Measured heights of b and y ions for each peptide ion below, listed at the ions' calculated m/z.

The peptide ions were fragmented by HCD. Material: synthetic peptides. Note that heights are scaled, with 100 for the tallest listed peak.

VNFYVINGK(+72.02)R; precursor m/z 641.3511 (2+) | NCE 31
175.119   27.5 <y1>
214.119   100.0 <b2>
330.195   1.0 <y5(2+)>
361.187   45.1 <b3>
375.235   2.9 <y2>
379.730   0.2 <y6(2+)>
432.257   16.3 <y3>
461.261   3.1 <y7(2+)>
524.250   15.1 <b4>
534.795   0.8 <y8(2+)>
546.299   45.7 <y4>
659.383   94.9 <y5>
736.403   0.2 <b6>
758.452   88.1 <y6>
921.515   66.6 <y7>
1068.584   45.4 <y8>
1107.583   0.2 <b9>
1182.627   7.4 <y9>

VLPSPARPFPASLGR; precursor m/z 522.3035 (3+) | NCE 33
175.119   12.1 <y1>
213.160   10.8 <b2>
232.140   2.1 <y2>
300.677   1.5 <y6(2+)>
345.224   1.5 <y3>
432.257   2.7 <y4>
500.788   1.4 <y9(2+)>
503.294   1.5 <y5>
536.307   2.1 <y10(2+)>
584.833   64.7 <y11(2+)>
600.346   4.7 <y6>
628.349   35.8 <y12(2+)>
676.875   100.0 <y13(2+)>
733.417   2.5 <y14(2+)>
844.468   11.1 <y8>

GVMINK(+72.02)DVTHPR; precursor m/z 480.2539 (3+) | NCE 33
157.097   27.8 <b2>
175.119   32.3 <y1>
205.119   2.8 <y3(2+)>
255.643   2.3 <y4(2+)>
272.172   99.8 <y2>
288.138   12.1 <b3>
305.177   1.8 <y5(2+)>
362.690   2.0 <y6(2+)>
409.231   35.1 <y3>
462.749   19.9 <y7(2+)>
510.278   52.3 <y4>
519.770   45.1 <y8(2+)>
576.312   20.7 <y9(2+)>
609.347   48.9 <y5>
641.832   7.7 <y10(2+)>
724.374   100.0 <y6>
924.490   40.8 <y7>
1038.533   69.5 <y8>
1151.617   4.0 <y9>

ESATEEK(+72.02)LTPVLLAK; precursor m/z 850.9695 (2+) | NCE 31
147.113   33.0 <y1>
217.082   12.8 <b2>
218.150   36.5 <y2>
288.119   20.3 <b3>
331.234   31.2 <y3>
389.167   17.6 <b4>
444.318   31.2 <y4>
518.209   5.9 <b5>
527.847   4.2 <y9(2+)>
543.386   1.7 <y5>
592.368   0.7 <y10(2+)>
640.439   100.0 <y6>
647.252   5.9 <b6>
656.890   1.3 <y11(2+)>
707.414   1.2 <y12(2+)>
741.487   86.4 <y7>
742.398   1.8 <b13(2+)>
742.932   0.4 <y13(2+)>
777.917   0.9 <b14(2+)>
847.368   8.4 <b7>
854.571   77.1 <y8>
960.452   4.4 <b8>
1054.687   45.2 <y9>
1061.500   4.0 <b9>
1183.730   33.3 <y10>
1257.621   0.5 <b11>
1312.772   17.3 <y11>
1370.705   0.2 <b12>
1413.820   7.8 <y12>
1483.789   0.9 <b13>
1484.857   1.8 <y13>

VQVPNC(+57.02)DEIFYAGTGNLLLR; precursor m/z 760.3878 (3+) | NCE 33
175.119   17.4 <y1>
228.134   56.7 <b2>
288.203   9.7 <y2>
327.203   18.1 <b3>
401.287   9.3 <y3>
424.255   0.9 <b4>
514.371   3.8 <y4>
538.298   2.8 <b5>
628.414   7.3 <y5>
685.436   31.7 <y6>
698.329   1.2 <b6>
786.483   20.0 <y7>
791.417   4.0 <y14(2+)>
813.356   2.3 <b7>
843.505   100.0 <y8>
914.542   66.3 <y9>
942.399   26.8 <b8>
976.980   1.2 <y17(2+)>
1055.483   28.0 <b9>
1077.605   38.7 <y10>
1202.551   15.4 <b10>
1224.674   21.2 <y11>
1337.758   2.7 <y12>
1741.858   1.0 <y15>